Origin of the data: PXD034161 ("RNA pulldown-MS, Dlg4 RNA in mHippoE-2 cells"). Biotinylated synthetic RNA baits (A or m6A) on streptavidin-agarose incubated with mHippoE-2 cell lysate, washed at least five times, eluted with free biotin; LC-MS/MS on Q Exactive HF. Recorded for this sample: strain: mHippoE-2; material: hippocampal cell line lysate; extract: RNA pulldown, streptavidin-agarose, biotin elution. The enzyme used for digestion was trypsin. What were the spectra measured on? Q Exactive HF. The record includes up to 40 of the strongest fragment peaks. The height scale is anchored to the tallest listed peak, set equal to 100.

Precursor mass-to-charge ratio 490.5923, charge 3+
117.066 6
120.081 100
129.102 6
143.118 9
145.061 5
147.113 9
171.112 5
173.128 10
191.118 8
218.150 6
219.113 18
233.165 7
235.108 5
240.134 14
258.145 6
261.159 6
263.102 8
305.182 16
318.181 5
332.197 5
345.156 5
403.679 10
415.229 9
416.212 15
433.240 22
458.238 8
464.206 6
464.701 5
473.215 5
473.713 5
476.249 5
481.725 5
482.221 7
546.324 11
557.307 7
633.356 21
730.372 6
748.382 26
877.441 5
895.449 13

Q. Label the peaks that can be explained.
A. Imm-F (120.08), y7 (748.38), y4 (433.24), y6 (633.36), internal FA (219.11), y3 (305.18), y4-NH3 (416.21), b3-H2O (240.13), y8 (895.45), y5 (546.32), y4-H2O (415.23), y1 (147.11), internal AV-CO (143.12), internal FD (263.10), b5-H2O (458.24), internal FA-CO (191.12), internal IF-CO (233.17), b6-H2O (557.31), b3 (258.15), y1-H2O (129.10), y2 (218.15), a2 (117.07), y7-H2O (730.37), internal IF (261.16), b5 (476.25), internal FAV (318.18), b2 (145.06), internal AV (171.11), y8-H2O (877.44), internal IFA (332.20), internal FD-CO (235.11)

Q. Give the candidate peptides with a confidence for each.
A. GSIFAVFDSIQSAK
Assignment confidence: 99%